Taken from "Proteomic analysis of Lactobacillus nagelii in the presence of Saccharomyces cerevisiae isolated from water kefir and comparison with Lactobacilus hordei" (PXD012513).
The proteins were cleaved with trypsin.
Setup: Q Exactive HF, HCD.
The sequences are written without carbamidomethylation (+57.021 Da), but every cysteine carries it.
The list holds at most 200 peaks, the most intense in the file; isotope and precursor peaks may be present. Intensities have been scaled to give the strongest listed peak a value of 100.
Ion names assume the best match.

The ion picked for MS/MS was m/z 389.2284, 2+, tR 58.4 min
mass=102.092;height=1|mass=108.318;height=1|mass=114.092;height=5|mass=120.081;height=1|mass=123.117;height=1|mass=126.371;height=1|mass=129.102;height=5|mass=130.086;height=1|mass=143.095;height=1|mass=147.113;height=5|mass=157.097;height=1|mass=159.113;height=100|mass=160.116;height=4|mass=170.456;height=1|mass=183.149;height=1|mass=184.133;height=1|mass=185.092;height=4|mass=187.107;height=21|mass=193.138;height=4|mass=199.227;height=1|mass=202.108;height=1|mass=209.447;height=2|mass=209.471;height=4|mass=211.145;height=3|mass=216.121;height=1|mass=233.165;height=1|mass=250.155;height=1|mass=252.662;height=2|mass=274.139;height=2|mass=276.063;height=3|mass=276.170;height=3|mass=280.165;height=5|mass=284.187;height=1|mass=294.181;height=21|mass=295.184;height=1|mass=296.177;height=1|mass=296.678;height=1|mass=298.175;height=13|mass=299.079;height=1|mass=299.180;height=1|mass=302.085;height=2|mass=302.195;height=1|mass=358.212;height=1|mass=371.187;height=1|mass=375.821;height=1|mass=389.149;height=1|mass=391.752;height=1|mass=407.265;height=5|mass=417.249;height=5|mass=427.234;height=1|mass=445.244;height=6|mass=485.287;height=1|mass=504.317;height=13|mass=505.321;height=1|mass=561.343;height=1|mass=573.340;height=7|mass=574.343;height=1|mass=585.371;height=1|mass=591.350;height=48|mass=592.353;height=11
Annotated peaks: 120.081 -> Imm-F | 129.102 -> y1-H2O | 130.086 -> y1-NH3 | 147.113 -> y1 | 157.097 -> internal SP-CO | 159.113 -> a2 | 160.116 -> a2 iso1 | 183.149 -> internal PL-CO | 185.092 -> internal SP | 187.107 -> b2 | 211.145 -> internal PL | 252.662 -> y4++ | 274.139 -> b3 | 276.170 -> y2-H2O | 280.165 -> internal SPL-H2O | 294.181 -> y2 | 295.184 -> y2 iso1 | 296.177 -> y5++ | 296.678 -> y5++ iso1 | 298.175 -> internal SPL | 299.180 -> internal SPL iso1 | 358.212 -> internal PLF | 407.265 -> y3 | 445.244 -> internal SPLF | 504.317 -> y4 | 505.321 -> y4 iso1 | 573.340 -> y5-H2O | 574.343 -> y5-H2O iso1 | 591.350 -> y5 | 592.353 -> y5 iso1
Proposed sequence: SVSPLFK [secure]
Modified residues: none
Bond coverage: 5 of 6
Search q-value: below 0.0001
Neutral mass: 776.442 Da
Residues the ladder does not order: S1-V2